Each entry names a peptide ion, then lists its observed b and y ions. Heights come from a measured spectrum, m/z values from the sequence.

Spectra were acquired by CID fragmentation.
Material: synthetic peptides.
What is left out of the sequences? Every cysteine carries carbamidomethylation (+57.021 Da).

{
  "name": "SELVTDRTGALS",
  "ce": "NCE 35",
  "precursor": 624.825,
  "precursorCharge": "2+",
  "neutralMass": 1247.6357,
  "productMz": [572.304,820.416,1030.516,330.166,515.762,919.484,429.234,1032.568,516.788,719.368,801.410,902.458,217.082,219.134,401.209,448.240,959.479,530.282,604.341,645.309,347.193,290.171,302.674,451.733,1143.600],
  "rel": [1000,870,571,338,338,273,260,247,221,221,182,156,143,104,104,91,91,78,65,39,26,13,13,13,13],
  "annotation": ["b11^2","y8","b10","b3","b10^2","y9","b4","y10","y10^2","y7","b7","b8","b2","y2","b7^2","y5","b9","b5","y6","b6","y4","y3","y6^2","b8^2","b11"]
}

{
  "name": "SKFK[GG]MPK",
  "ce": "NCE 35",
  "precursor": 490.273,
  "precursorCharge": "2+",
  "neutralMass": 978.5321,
  "productMz": [764.412,736.381,617.344,216.134,244.166,375.206,605.341,363.203,446.757,417.221,833.434,368.694,147.113,382.710],
  "rel": [1000,370,300,220,180,140,130,120,120,60,50,40,30,20],
  "annotation": ["y5","b5","y4","b2","y2","y3","b4","b3","y6^2","b6^2","b6","b5^2","y1","y5^2"]
}

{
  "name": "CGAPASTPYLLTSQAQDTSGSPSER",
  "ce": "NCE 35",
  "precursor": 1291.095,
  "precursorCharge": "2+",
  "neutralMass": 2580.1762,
  "productMz": [1147.051,1936.925,1450.641,1563.724,1349.593,1134.502,920.440,1676.809,820.380,1262.561,488.246,935.406,1063.465,719.332,1131.550,1182.569,1232.598,1447.689,645.266,1018.466,632.300,968.966,1518.726,1646.784,1761.811,1019.490,1949.891,575.278,1211.080,905.382,1063.006,1862.859,457.186,1839.872,544.218,675.300,725.824,742.319,1098.524],
  "rel": [1000,720,560,440,380,330,230,220,190,180,170,170,170,160,150,120,100,90,80,80,70,70,70,70,70,50,50,40,40,30,30,30,20,20,10,10,10,10,10],
  "annotation": ["y22^2","y18","y14","y15","y13","y11","y17^2","y16","y8","y12","y4","y9","y10","y7","b11","y23^2","b12","b14","b7","b10","y6","y18^2","b15","b16","b17","y19^2","b19","y5","y24^2","b9","y20^2","b18","b5","y17","b6","y13^2","y14^2","b8","y21^2"]
}

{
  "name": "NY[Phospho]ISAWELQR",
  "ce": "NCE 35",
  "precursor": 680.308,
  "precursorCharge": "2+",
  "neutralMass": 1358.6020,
  "productMz": [889.453,1002.537,731.383,545.304,358.080,471.164,802.421,815.312,629.233,416.262,558.196,303.178,1185.498,944.355,1057.439,623.287],
  "rel": [1000,670,580,550,520,480,330,230,210,190,170,160,130,110,90,70],
  "annotation": ["y7","y8","y5","y4","b2","b3","y6","b6","b5","y3","b4","y2","b9","b7","b8","y9^2"]
}

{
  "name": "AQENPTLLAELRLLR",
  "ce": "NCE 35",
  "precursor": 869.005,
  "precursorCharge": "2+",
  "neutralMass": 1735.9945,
  "productMz": [704.935,647.914,1562.890,670.472,769.457,781.949,833.486,401.287,983.636,1294.821,1336.722,754.373,1067.537,799.515,1180.621,443.188,540.241,548.864,668.865,1096.720,1449.806,329.146,557.388,641.289,938.494,1197.768,288.203,435.780,492.322,725.407,1408.863],
  "rel": [1000,370,260,240,130,90,80,70,70,60,60,50,50,40,40,30,30,30,30,30,30,20,20,20,20,20,10,10,10,10,10],
  "annotation": ["y12^2","y11^2","b14","y5","y13^2","b14^2","y14^2","y3","y8","y11","b12","b7","b10","y6","b11","b4","b5","y9^2","b12^2","y9","b13","b3","y4","b6","b9","y10","y2","y7^2","y8^2","b13^2","y12"]
}

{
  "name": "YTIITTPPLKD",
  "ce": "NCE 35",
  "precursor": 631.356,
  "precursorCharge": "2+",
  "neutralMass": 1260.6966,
  "productMz": [564.837,771.425,569.329,884.509,1000.571,670.377,997.593,693.382,491.286,592.334,262.140,499.300,265.118,378.202,472.277,442.758,549.824,1128.666,790.435,887.487,375.224,1098.641],
  "rel": [1000,980,970,630,560,450,410,320,280,270,180,180,120,120,70,50,40,40,30,30,20,20],
  "annotation": ["b10^2","y7","y5","y8","b9","y6","y9","b6","b4","b5","y2","y9^2","b2","b3","y4","y8^2","y10^2","b10","b7","b8","y3","y10"]
}

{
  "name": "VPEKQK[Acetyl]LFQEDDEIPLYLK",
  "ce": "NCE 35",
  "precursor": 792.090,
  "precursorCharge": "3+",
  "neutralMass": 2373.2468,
  "productMz": [633.397,871.436,1105.578,1234.620,990.551,750.372,692.859,865.514,635.346,746.481,1012.583,875.524,755.377,752.430,814.894,1058.036,570.824,1089.570,1138.096,681.843,976.504,1025.049,1362.679,423.260,506.795,260.197,433.261,1140.641,617.814,1114.578,373.744,454.266,553.292,811.919,582.325,1509.747,326.171,536.344,961.001,1269.684,896.972,919.962,1384.711],
  "rel": [1000,440,370,340,320,290,280,280,270,250,210,200,170,160,160,160,150,140,140,120,120,90,90,70,70,60,60,60,50,50,40,40,40,40,30,30,20,20,20,20,10,10,10],
  "annotation": ["y5","b14^2","y9","y10","y8","b12^2","b11^2","b7","b10^2","y6","b8","y7","y12^2","b6","b13^2","b17^2","b9^2","y17^2","y18^2","y11^2","b16^2","y16^2","y11","y3","b8^2","y2","b7^2","b9","y10^2","b18^2","y6^2","b4","y9^2","y13^2","b5","y12","b3","y4","y15^2","b10","y14^2","b15^2","b11"]
}

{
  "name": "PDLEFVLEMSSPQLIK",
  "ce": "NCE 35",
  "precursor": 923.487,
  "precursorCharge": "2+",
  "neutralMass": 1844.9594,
  "productMz": [685.424,1145.623,903.497,1032.539,772.456,598.392,1161.550,1074.518,943.477,814.435,701.350,1244.692,1699.861,602.282,1391.760,1248.582,1586.777,455.214,874.961,1473.693,1520.803,373.281,326.171,452.252,696.384,760.905,817.447,1633.887,501.340,573.315,1345.634,260.197],
  "rel": [1000,910,780,760,700,660,660,460,440,420,400,300,290,240,240,220,170,100,70,70,60,50,30,30,30,30,30,30,20,20,20,10],
  "annotation": ["y6","y10","y8","y9","y7","y5","b10","b9","b8","b7","b6","y11","b15","b5","y12","b11","b14","b4","y15^2","b13","y13","y3","b3","y8^2","y12^2","y13^2","y14^2","y14","y4","y10^2","b12","y2"]
}

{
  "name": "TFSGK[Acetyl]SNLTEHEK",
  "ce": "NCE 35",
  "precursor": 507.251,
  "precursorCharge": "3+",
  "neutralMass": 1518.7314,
  "productMz": [636.315,249.123,592.799,643.305,709.849,489.748,479.235,542.257],
  "rel": [1000,110,80,40,40,30,20,10],
  "annotation": ["y11^2","b2","y10^2","y5","y12^2","b9^2","y8^2","y4"]
}

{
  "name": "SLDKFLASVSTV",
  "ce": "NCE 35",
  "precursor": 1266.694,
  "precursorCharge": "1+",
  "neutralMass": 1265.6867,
  "productMz": [961.535,775.435,1149.615,1048.567,862.467,704.398,951.551,591.314,1066.578,444.245,563.304,676.388,823.456],
  "rel": [1000,560,420,310,290,220,100,90,40,20,20,20,10],
  "annotation": ["b9","b7","b11","b10","b8","b6","y9","b5","y10","b4","y6","y7","y8"]
}

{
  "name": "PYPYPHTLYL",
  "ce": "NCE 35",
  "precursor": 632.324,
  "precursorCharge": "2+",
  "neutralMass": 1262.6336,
  "productMz": [1003.525,261.123,566.777,502.266,743.409,969.483,295.165,583.798,485.245,755.351,521.239,856.399,906.472,1166.588,358.176,509.297,618.292,378.179,408.249,646.356],
  "rel": [1000,330,270,150,120,100,70,70,60,60,50,30,30,30,20,20,20,10,10,10],
  "annotation": ["y8","b2","b9^2","y8^2","y6","b8","y2","y9^2","b8^2","b6","b4","b7","y7","y9","b3","y4","b5","b6^2","y3","y5"]
}